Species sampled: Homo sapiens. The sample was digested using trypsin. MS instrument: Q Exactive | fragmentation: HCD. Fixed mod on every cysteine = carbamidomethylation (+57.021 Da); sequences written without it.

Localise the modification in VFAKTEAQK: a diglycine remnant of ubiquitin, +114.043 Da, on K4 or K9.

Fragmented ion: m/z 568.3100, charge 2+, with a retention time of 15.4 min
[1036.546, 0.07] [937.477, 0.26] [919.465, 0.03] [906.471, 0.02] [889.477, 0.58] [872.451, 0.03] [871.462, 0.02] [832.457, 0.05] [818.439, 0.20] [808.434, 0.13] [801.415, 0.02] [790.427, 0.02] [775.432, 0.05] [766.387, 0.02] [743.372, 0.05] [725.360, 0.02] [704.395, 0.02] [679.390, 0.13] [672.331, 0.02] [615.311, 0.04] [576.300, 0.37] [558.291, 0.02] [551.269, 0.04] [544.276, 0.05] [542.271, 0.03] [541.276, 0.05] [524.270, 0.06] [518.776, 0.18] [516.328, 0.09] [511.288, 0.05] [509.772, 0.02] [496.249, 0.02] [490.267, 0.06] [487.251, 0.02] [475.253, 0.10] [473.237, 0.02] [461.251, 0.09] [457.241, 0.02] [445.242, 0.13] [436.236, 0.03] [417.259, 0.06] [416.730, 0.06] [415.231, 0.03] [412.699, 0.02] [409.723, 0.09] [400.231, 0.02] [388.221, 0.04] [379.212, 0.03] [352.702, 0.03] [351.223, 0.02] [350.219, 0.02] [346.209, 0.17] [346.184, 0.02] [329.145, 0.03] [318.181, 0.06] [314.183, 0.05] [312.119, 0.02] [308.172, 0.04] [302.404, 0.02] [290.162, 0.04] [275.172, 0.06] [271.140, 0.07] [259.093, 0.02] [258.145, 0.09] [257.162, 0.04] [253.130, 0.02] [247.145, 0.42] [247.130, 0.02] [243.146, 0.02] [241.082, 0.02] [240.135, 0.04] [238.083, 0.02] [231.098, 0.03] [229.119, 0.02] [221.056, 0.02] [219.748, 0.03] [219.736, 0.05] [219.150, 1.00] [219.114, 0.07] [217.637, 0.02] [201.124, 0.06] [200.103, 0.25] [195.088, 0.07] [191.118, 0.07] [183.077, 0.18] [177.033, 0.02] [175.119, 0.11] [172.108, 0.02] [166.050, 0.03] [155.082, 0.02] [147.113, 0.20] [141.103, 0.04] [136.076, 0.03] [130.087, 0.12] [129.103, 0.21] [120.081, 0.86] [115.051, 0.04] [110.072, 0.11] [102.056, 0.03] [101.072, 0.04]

With the modification at K4, the peptide reads VFAK[GG]TEAQK. y1 at 147.113, y3 at 346.209 and y5 at 576.300 can be matched with the modification on K4, but not with it on K9.

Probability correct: 0.99
Fragment ions:
101.072 → Imm-Q
102.056 → Imm-E
120.081 → Imm-F
129.103 → y1-H2O
130.087 → y1-NH3
147.113 → y1
172.108 → int(AQ-CO)
191.118 → int(FA-CO)
200.103 → int(AQ)
219.114 → int(FA)
219.150 → a2
231.098 → int(TE)
247.145 → b2
257.162 → y2-H2O
258.145 → y2-NH3
275.172 → y2
314.183 → int(AK[GG])
318.181 → b3
329.145 → int(EAQ)
346.209 → y3
409.723 → y6++
415.231 → int(AK[GG]T)
436.236 → y7-H2O++
445.242 → y7++
457.241 → y4-H2O
461.251 → int(FAK[GG])
473.237 → int(K[GG]TE)
475.253 → y4
509.772 → y8-H2O++
518.776 → y8++
544.276 → int(AK[GG]TE)
558.291 → y5-H2O
576.300 → y5
801.415 → y6-NH3
818.439 → y6
871.462 → y7-H2O
872.451 → y7-NH3
889.477 → y7
1036.546 → y8